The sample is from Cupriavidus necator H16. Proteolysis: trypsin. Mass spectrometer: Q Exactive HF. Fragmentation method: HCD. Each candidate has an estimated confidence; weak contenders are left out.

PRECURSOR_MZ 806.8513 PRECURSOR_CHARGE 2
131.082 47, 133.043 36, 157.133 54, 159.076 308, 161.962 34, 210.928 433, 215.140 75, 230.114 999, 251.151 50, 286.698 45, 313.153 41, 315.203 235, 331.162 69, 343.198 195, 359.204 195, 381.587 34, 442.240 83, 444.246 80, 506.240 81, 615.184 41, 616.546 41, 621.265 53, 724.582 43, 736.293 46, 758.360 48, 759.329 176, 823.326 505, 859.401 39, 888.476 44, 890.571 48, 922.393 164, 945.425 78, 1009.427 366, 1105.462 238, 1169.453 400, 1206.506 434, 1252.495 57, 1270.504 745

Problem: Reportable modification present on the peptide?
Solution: Yes. To be listed: carbamidomethylation on C6 and oxidation on M12.

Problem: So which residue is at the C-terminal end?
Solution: Arginine (R)

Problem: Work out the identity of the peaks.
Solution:
ion	m/z
a2	131.082
imm C(cam)	133.043
b2	159.076
int. IT	215.140
b3	230.114
a4	315.203
b4	343.198
y3	359.204
y4-CH4SO	442.240
b5	444.246
y4	506.240
y5	621.265
y6	736.293
y7-CH4SO	759.329
y7	823.326
b9-H2O	859.401
y8	922.393
y9-CH4SO	945.425
y9	1009.427
y10-CH4SO	1105.462
y10	1169.453
y11-CH4SO	1206.506
y11-H2O	1252.495
y11	1270.504

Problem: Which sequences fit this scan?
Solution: SAAITC(+57.02)SVSDDM(+15.99)PSR
Estimated probability: 0.99

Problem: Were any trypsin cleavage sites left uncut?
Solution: Missed cleavages: none.